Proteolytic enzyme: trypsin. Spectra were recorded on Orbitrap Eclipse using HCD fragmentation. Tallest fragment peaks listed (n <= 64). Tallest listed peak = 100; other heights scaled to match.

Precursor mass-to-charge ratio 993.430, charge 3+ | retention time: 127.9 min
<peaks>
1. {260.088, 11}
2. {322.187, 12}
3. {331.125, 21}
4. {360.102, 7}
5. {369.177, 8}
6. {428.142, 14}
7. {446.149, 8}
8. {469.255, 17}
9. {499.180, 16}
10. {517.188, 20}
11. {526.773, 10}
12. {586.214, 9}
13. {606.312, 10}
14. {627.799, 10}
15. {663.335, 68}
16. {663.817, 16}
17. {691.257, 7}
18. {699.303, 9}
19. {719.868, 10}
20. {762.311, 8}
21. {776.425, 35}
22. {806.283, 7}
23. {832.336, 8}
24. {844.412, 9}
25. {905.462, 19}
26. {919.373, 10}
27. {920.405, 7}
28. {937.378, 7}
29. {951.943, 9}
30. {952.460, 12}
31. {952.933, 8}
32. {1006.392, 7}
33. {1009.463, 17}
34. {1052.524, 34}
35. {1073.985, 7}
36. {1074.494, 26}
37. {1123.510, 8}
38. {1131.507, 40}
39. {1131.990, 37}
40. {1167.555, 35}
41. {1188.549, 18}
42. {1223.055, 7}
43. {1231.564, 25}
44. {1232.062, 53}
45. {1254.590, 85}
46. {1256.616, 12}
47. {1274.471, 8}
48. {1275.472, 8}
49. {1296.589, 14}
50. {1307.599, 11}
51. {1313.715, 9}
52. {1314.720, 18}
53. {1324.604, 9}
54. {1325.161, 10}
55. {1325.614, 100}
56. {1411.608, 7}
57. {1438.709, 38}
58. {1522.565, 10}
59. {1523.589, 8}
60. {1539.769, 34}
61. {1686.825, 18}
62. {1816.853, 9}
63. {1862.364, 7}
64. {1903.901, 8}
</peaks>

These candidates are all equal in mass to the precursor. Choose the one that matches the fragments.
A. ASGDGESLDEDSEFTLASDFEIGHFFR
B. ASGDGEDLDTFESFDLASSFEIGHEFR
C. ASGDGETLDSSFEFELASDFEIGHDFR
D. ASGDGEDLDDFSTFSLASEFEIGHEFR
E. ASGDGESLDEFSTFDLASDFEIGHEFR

The answer is A.

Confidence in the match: 0.99
Fragment matches: 322.187 -> y2+ +FR; 469.255 -> y3+ +F; 606.312 -> y4+ +H; 663.335 -> y5+ +G; 776.425 -> y6+ +I; 905.462 -> y7+ +E; 1052.524 -> y8+ +F; 526.773 -> y8++; 1167.555 -> y9+ +D; 1254.590 -> y10+ +S; 627.799 -> y10++; 1325.614 -> y11+ +A; 1438.709 -> y12+ +L; 719.868 -> y12++; 1539.769 -> y13+ +T; 1686.825 -> y14+ +F; 951.943 -> y16++ +SE; 1009.463 -> y17++ +D; 1073.985 -> y18++ +E; 1131.507 -> y19++ +D; 1231.564 -> y21++ +SL; 1324.604 -> y23++ +GE; 331.125 -> b4+; 517.188 -> b6+ +GE; 832.336 -> b9+ +SLD; 1307.599 -> y11-H2O+; 1223.055 -> y21-NH3++; 499.180 -> b6-H2O+; 586.214 -> b7-H2O+; 699.303 -> b8-H2O+; 1274.471 -> b13-H2O+; 1522.565 -> b15-H2O+; 260.088 -> int SGD; 360.102 -> int DED; 1232.062 -> y21++ M+1; 1275.472 -> b13-H2O+ M+1